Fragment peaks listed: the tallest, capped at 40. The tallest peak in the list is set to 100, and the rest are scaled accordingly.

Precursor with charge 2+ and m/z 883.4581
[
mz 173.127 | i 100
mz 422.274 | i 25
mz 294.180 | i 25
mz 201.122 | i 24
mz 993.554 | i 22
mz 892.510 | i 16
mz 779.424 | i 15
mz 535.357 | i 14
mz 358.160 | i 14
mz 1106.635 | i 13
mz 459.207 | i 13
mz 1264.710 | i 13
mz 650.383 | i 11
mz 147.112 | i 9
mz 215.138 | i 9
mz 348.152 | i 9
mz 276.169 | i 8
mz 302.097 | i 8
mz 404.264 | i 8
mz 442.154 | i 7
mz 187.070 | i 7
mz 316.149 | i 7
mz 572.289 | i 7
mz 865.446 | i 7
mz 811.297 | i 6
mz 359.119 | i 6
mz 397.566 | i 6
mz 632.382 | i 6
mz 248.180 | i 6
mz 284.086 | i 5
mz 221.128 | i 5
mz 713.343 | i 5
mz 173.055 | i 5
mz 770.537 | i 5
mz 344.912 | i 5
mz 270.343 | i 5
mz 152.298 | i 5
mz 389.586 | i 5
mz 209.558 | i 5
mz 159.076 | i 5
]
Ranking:
#1 SIDGEGTLTLEDIKFK: almost certain
Modifications: none
Chemical formula: C78H128N18O28
Calculated monoisotopic mass: 1764.9145 Da
Protein's organism: Flavobacterium johnsoniae
Observed mass: 1764.902 Da
Residues whose order the peaks leave open: S1-I2, G4-E5, G6-T7
Annotation:
[
mz 173.127 | i 100 | annotation a2
mz 422.274 | i 25 | annotation y3
mz 294.180 | i 25 | annotation y2
mz 201.122 | i 24 | annotation b2
mz 993.554 | i 22 | annotation y8
mz 892.510 | i 16 | annotation y7
mz 779.424 | i 15 | annotation y6
mz 535.357 | i 14 | annotation y4
mz 358.160 | i 14 | annotation int LED
mz 1106.635 | i 13 | annotation y9
mz 459.207 | i 13 | annotation int TLED
mz 1264.710 | i 13 | annotation y11
mz 650.383 | i 11 | annotation y5
mz 147.112 | i 9 | annotation y1
mz 215.138 | i 9 | annotation int TL
mz 348.152 | i 9 | annotation unassigned
mz 276.169 | i 8 | annotation y2-H2O
mz 302.097 | i 8 | annotation int DGE
mz 404.264 | i 8 | annotation y3-H2O
mz 442.154 | i 7 | annotation unassigned
mz 187.070 | i 7 | annotation int GE
mz 316.149 | i 7 | annotation b3
mz 572.289 | i 7 | annotation unassigned
mz 865.446 | i 7 | annotation unassigned
mz 811.297 | i 6 | annotation unassigned
mz 359.119 | i 6 | annotation int DGEG
mz 397.566 | i 6 | annotation unassigned
mz 632.382 | i 6 | annotation unassigned
mz 248.180 | i 6 | annotation unassigned
mz 284.086 | i 5 | annotation int DGE-H2O
mz 221.128 | i 5 | annotation unassigned
mz 713.343 | i 5 | annotation unassigned
mz 173.055 | i 5 | annotation int DG
mz 770.537 | i 5 | annotation unassigned
mz 344.912 | i 5 | annotation unassigned
mz 270.343 | i 5 | annotation unassigned
mz 152.298 | i 5 | annotation unassigned
mz 389.586 | i 5 | annotation unassigned
mz 209.558 | i 5 | annotation unassigned
mz 159.076 | i 5 | annotation int GT
]

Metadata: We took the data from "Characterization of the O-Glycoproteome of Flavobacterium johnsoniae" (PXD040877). Source species: Flavobacterium johnsoniae UW101. The sample: strain: UW101; material: soluble fraction; extract: SDS-PAGE gel bands, trypsin digest. The sample was digested using trypsin. Which instrument? Orbitrap Fusion Lumos.